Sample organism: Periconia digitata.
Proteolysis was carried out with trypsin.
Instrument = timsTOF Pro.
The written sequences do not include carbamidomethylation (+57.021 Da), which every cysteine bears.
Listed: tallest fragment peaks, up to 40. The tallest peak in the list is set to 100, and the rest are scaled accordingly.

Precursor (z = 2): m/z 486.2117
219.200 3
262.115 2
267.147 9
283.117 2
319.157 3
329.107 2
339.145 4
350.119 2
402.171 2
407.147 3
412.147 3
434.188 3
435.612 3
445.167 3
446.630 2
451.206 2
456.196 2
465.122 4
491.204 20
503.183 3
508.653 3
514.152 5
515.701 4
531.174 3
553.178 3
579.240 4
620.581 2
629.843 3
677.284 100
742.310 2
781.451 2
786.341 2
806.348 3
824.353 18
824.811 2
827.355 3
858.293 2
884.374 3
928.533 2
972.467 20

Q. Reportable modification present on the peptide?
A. None to report.

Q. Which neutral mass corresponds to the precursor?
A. The value is 970.409 Da, the product of (m/z − 1.00728) and 2.

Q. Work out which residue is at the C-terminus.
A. Lysine, written K.

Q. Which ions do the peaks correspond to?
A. [(267.147, "a_2"), (319.157, "y_3"), (339.145, "y_6²⁺"), (434.188, "y_4"), (491.204, "y_5"), (677.284, "y_6"), (806.348, "y_7-H2O"), (824.353, "y_7")]

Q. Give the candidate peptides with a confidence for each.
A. FFWGDGDK
Probability correct: 99%
Could also be: none

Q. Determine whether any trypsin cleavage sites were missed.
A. None.

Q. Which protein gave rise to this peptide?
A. Cytochrome c oxidase subunit (PDIGIT_LOCUS8913, A0A9W4XWD4), residues 194 to 201.

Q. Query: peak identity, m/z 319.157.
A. Ion y_3 is the peak at m/z 319.157: the last 3 residues (GDK), charge 1+.

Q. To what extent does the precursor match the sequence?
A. Expected m/z 486.2165; deviation -9.9 ppm.